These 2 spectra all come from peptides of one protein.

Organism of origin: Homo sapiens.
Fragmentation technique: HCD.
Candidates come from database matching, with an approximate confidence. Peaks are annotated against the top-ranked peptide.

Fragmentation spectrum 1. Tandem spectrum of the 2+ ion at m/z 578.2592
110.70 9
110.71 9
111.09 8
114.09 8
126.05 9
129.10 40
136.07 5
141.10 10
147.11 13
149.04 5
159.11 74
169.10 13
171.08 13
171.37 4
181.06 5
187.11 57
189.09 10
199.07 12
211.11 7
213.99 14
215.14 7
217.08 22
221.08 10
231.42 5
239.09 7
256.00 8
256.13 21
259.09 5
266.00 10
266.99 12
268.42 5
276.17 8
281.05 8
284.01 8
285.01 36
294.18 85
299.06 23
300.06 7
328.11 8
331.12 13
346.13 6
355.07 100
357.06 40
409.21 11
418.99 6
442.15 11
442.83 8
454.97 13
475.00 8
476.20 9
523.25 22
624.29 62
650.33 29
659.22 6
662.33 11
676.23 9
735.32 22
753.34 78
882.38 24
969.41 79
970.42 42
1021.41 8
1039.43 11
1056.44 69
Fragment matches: y1 = 147.11 | y2 = 294.18 | y3 = 409.21 | y4 = 523.25 | y5 = 624.29 | y6 = 753.34 | y7 = 882.38 | y8 = 969.41 | y9 = 1056.44 | b2 = 187.11 | y1-H2O = 129.10 | y2-H2O = 276.17 | y6-H2O = 735.32 | y8-H2O 2+ = 476.20 | y9-NH3 = 1039.43 | b2-H2O = 169.10 | b3-H2O = 256.13 | a2 = 159.11 | int SE-CO = 189.09 | int SE-H2O = 199.07 | int SE = 217.08 | int EE = 259.09 | int SEE-H2O = 328.11 | int TND = 331.12 | int SEE = 346.13
First choice: VSSEETNDFK
Certainty: 0.99

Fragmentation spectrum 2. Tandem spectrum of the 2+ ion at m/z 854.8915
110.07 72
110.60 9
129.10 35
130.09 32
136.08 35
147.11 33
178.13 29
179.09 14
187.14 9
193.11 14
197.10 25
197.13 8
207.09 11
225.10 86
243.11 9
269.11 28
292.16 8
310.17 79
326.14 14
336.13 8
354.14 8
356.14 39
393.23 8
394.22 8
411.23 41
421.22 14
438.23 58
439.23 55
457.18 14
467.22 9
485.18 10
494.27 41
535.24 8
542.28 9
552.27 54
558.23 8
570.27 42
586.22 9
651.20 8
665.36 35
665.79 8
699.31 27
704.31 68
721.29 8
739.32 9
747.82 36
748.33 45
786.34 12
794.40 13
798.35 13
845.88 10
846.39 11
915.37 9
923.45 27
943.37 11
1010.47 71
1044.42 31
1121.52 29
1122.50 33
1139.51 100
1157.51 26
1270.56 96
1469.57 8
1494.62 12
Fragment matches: y1 = 147.11 | y2 = 310.17 | y4 = 438.23 | y5 = 552.27 | y6 = 665.36 | y7 = 794.40 | y8 = 923.45 | y9 = 1010.47 | y10 = 1139.51 | y11 = 1270.56 | y12 2+ = 704.31 | y13 2+ = 747.82 | y14 2+ = 798.35 | b4 = 439.23 | b5 = 570.27 | b6 = 699.31 | b7 = 786.34 | b8 = 915.37 | b9 = 1044.42 | b10 = 1157.51 | y1-H2O = 129.10 | y1-NH3 = 130.09 | y2-H2O = 292.16 | y5-NH3 = 535.24 | y10-NH3 = 1122.50 | b2-H2O = 197.13 | b4-H2O = 421.22 | a2 = 187.14 | a4 = 411.23 | p-H2O 2+ = 845.88 | int SH-CO = 197.10 | int SH-H2O = 207.09 | int SH = 225.10 | int NGA = 243.11 | int HM = 269.11 | int TSH = 326.14 | int SHM = 356.14 | int TSHM = 457.18 | int SHME = 485.18 | imm H = 110.07 | imm Y = 136.08 | y13 2+ iso1 = 748.33 | p-H2O 2+ iso1 = 846.39
First choice: ITSHMESEELNGAYK
Certainty: 0.99

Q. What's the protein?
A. Osteopontin (SPP1, P10451).

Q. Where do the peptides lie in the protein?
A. VSSEETNDFK (61-70), ITSHMESEELNGAYK (189-203).

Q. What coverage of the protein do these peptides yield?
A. The covered part amounts to 25 of 314 residues (8%).